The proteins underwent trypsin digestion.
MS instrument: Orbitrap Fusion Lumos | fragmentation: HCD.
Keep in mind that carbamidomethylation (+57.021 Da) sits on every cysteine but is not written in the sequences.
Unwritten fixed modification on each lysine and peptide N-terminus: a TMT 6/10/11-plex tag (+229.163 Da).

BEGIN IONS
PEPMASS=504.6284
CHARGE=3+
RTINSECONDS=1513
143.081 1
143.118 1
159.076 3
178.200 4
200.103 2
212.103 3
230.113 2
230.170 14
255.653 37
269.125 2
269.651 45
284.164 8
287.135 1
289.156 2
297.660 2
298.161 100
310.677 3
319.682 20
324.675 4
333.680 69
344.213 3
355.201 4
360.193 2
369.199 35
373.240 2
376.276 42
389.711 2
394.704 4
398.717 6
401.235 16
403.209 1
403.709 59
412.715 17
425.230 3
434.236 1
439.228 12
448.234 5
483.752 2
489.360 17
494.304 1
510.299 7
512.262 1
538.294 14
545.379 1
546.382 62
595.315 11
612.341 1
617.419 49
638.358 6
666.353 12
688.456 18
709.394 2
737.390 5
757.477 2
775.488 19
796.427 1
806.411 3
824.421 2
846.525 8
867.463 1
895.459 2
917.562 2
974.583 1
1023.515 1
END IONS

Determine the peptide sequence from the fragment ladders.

Since the precursor at m/z 504.6284 has charge 3+, its neutral mass is 1510.863 Da.

y ions, from the C-terminus, starting at water plus a proton (19.018):
y1 376.276: +357.258 = K(+229.16)
y2 489.360: +113.084 = L/I
y3 546.382: +57.022 = G
y4 617.419: +71.037 = A
y5 688.456: +71.037 = A
y6 775.488: +87.032 = S
y7 846.525: +71.037 = A
y8 917.562: +71.037 = A
y9 974.583: +57.021 = G
Gap from the last y ion to MH+: 537.29 = a gap, not read here

b ions: N-terminus first, starting mass one proton (1.007):
b1 344.213: +343.206 = N with the terminal +229.16
b2 401.235: +57.022 = G
b3 538.294: +137.059 = H
b4 595.315: +57.021 = G
b5 666.353: +71.038 = A
b6 737.390: +71.037 = A
b7 824.421: +87.031 = S
b8 895.459: +71.038 = A
b? 1023.515: +128.056 = possibly Q, or A + G
Delta mass, final b ion to full peptide (MH+ minus water): 470.35 = possibly K(+229.16) + L/I

The peptide that matches is NGHGAASAAGLK, with a calculated mass of 1510.862 Da. Note that the steps do not separate L from I.

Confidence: 0.99
Labelled peaks: 143.081 internal-AA, 159.076 internal-AS, 200.103 internal-GAA, 212.103 internal-AAS-18, 230.113 internal-AAS, 230.170 cleaved tag, 269.651 b3^2+, 287.135 internal-GAAS, 289.156 b4-18^2+, 298.161 b4^2+, 324.675 b5-18^2+, 333.680 b5^2+, 344.213 b1, 360.193 b6-18^2+, 369.199 b6^2+, 373.240 a2, 376.276 y1, 401.235 b2, 403.709 b7-18^2+, 412.715 b7^2+, 439.228 b8-18^2+, 448.234 b8^2+, 483.752 b9^2+, 489.360 y2, 510.299 a3, 512.262 b10^2+, 538.294 b3, 546.382 y3, 595.315 b4, 617.419 y4, 638.358 a5, 666.353 b5, 688.456 y5, 709.394 a6, 737.390 b6, 757.477 y6-18, 775.488 y6, 796.427 a7, 806.411 b7-18, 824.421 b7, 846.525 y7, 867.463 a8, 895.459 b8, 917.562 y8, 974.583 y9, 1023.515 b10